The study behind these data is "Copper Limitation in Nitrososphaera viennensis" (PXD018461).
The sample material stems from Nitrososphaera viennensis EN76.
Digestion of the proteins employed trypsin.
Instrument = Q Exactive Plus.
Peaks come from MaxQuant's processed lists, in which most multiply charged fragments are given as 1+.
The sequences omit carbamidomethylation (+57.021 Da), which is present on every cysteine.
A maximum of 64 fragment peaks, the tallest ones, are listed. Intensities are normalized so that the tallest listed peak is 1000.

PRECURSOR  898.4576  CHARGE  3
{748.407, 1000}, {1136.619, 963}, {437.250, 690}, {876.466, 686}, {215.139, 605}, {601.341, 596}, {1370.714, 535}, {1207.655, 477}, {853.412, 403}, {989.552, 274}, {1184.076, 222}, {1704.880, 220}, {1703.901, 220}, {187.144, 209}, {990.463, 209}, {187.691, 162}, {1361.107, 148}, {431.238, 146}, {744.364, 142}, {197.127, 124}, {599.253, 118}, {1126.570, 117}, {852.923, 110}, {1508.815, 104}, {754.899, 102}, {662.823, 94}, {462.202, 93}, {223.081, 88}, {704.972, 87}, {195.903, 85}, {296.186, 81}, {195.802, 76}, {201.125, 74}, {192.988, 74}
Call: LTIDSDAHHPVHYAFLQFGIGQAR [fairly confident]
Modifications: none; Formula: C123H181N35O34; Theoretical neutral mass: 2692.3510 Da; Precursor mass error: -0.0 ppm; Explained intensity: 69%; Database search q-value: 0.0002; Source protein: DNA polymerase beta (polX, A0A060HHM4); Precursor neutral mass: 2692.351 Da
Matched peaks:
{748.407, 1000} = y7, {1136.619, 963} = y10, {437.250, 690} = ?, {876.466, 686} = y8, {215.139, 605} = b2, {601.341, 596} = y6, {1370.714, 535} = y12, {1207.655, 477} = y11, {853.412, 403} = b8, {989.552, 274} = y9, {1184.076, 222} = ?, {1704.880, 220} = ?, {1703.901, 220} = y15, {187.144, 209} = a2, {990.463, 209} = b9, {187.691, 162} = ?, {1361.107, 148} = ?, {431.238, 146} = y4, {744.364, 142} = ?, {197.127, 124} = b2-18, {599.253, 118} = ?, {1126.570, 117} = ?, {852.923, 110} = ?, {1508.815, 104} = ?, {754.899, 102} = ?, {662.823, 94} = ?, {462.202, 93} = ?, {223.081, 88} = ?, {704.972, 87} = ?, {195.903, 85} = ?, {296.186, 81} = ?, {195.802, 76} = ?, {201.125, 74} = ?, {192.988, 74} = ?